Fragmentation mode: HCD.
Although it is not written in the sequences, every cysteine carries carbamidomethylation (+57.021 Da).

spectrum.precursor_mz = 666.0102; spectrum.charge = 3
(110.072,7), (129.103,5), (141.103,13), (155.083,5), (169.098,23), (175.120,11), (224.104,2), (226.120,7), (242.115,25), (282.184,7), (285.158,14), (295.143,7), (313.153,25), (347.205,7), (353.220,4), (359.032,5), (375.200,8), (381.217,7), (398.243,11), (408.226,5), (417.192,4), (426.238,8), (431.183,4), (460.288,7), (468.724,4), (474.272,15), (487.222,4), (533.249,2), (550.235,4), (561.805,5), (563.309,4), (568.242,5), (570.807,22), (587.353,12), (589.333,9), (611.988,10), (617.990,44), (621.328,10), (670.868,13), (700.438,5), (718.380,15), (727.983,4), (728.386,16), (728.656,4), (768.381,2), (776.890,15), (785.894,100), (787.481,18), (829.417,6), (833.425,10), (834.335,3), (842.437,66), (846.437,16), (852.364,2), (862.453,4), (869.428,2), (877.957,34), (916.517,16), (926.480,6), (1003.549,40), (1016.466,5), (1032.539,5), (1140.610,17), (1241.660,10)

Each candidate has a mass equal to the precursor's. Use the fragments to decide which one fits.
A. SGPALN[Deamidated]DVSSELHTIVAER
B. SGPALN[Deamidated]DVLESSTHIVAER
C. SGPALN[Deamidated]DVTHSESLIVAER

C, peptide SGPALN[Deamidated]DVTHSESLIVAER. Looking at matched b and y ions, we get 15 for A, 15 for B and 21 for C.

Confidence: firm, 99%
Peak assignments: {"110.072": "immonium H", "141.103": "int(PA-CO)", "155.083": "int(GP)", "169.098": "int(PA)", "175.120": "y1", "224.104": "b3-H2O", "226.120": "int(GPA)", "242.115": "b3", "282.184": "int(PAL)", "285.158": "a4", "295.143": "b4-H2O", "313.153": "b4", "375.200": "y3", "398.243": "a5", "408.226": "b5-H2O", "426.238": "b5", "431.183": "int(N[Deamidated]DVT)", "474.272": "y4", "561.805": "y10-H2O++", "570.807": "y10++", "587.353": "y5", "617.990": "y17+++", "621.328": "y11++", "670.868": "y12++", "700.438": "y6", "728.386": "y13++", "776.890": "y14-H2O++", "785.894": "y14++", "787.481": "y7", "833.425": "y15-H2O++", "842.437": "y15++", "877.957": "y16++", "916.517": "y8", "926.480": "y17++", "1003.549": "y9", "1140.610": "y10", "1241.660": "y11"}